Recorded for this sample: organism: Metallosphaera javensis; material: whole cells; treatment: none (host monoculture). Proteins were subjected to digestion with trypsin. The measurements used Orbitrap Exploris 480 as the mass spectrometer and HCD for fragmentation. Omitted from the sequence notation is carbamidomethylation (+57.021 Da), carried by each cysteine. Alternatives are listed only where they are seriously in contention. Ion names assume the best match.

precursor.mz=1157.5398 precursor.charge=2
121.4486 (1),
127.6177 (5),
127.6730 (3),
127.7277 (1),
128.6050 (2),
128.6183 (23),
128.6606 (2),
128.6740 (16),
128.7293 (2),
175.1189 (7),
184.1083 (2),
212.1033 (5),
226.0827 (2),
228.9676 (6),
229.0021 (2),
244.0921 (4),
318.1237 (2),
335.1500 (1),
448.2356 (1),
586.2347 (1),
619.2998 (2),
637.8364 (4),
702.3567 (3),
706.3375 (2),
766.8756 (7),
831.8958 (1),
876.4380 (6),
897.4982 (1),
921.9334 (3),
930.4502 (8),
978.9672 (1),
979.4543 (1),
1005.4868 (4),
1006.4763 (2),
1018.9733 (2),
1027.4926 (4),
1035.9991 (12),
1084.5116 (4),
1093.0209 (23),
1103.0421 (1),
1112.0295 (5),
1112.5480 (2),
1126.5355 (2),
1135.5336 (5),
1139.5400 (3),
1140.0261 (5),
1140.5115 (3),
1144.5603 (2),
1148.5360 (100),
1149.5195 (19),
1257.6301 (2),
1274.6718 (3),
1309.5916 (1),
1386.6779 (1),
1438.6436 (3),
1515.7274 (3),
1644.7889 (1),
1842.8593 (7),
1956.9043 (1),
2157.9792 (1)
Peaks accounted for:
175.1189	y1
335.1500	y2
448.2356	y3
619.2998	y5
706.3375	y6
876.4380	y8
1005.4868	y9
1274.6718	y11
637.8364	y11^2
702.3567	y12^2
766.8756	y13^2
930.4502	y16^2
1035.9991	y18^2
1093.0209	y19^2
244.0921	b2
1309.5916	b11
1438.6436	b12
318.1237	y2-NH3
1144.5603	y10-NH3
1257.6301	y11-NH3
1386.6779	y12-NH3
1515.7274	y13-NH3
1842.8593	y16-NH3
921.9334	y16-NH3^2
1956.9043	y17-NH3
978.9672	y17-NH3^2
1027.4926	y18-NH3^2
1084.5116	y19-NH3^2
226.0827	b2-H2O
1148.5360	precursor-H2O^2
184.1083	int NP-CO
212.1033	int NP
586.2347	int PTEEE
First choice: ENPNPTEEEIREGISGNLCR, 99%
Chemical formula: C93H152N30O37S; Monoisotopic mass: 2313.0655 Da; Cleavages seen: 13 of 19; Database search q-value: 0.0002; Order taken from the database: P3-N4, P5-E7, I10-R11, G13-I14, G16-N17